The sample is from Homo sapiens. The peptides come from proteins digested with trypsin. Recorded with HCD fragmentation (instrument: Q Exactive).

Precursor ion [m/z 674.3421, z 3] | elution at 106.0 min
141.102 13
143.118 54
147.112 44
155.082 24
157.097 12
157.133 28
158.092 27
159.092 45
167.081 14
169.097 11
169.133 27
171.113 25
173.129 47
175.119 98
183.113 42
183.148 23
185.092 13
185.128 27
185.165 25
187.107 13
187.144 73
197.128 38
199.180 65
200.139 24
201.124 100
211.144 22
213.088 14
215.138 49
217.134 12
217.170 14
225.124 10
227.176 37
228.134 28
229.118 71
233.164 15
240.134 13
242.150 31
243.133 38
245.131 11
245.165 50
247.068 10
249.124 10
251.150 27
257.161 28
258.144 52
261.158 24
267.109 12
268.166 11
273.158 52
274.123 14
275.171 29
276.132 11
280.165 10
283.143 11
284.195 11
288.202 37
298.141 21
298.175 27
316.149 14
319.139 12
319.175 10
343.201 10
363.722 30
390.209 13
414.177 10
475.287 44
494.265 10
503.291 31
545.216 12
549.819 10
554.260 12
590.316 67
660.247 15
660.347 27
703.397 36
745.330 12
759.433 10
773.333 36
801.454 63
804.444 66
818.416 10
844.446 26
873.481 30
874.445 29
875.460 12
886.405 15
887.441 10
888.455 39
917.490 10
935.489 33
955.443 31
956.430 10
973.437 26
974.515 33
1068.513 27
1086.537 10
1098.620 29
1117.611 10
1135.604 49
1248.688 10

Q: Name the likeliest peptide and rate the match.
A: {"LDMFEHISLMTLDSLQK": 0.99}

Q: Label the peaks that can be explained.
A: 147.11 y1+ | 201.12 a2+ | 229.12 b2+ | 257.16 y2-H2O+ | 258.14 y2-NH3+ | 275.17 y2+ | 298.14 int. LDS-H2O | 316.15 int. LDS | 343.20 y6-H2O++ | 414.18 int. FEH | 475.29 y4+ | 545.22 int. MFEH | 590.32 y5+ | 703.40 y6+ | 745.33 a6+ | 773.33 b6+ | 804.44 y7+ | 886.41 b7+ | 935.49 y8+ | 955.44 b8-H2O+ | 973.44 b8+ | 1068.51 b9-H2O+ | 1086.54 b9+ | 1135.60 y10+ | 1248.69 y11+

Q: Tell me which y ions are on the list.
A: y1, y2, y4, y5, y6, y7, y8, y10 and y11.

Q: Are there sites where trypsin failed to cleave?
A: Count: 0.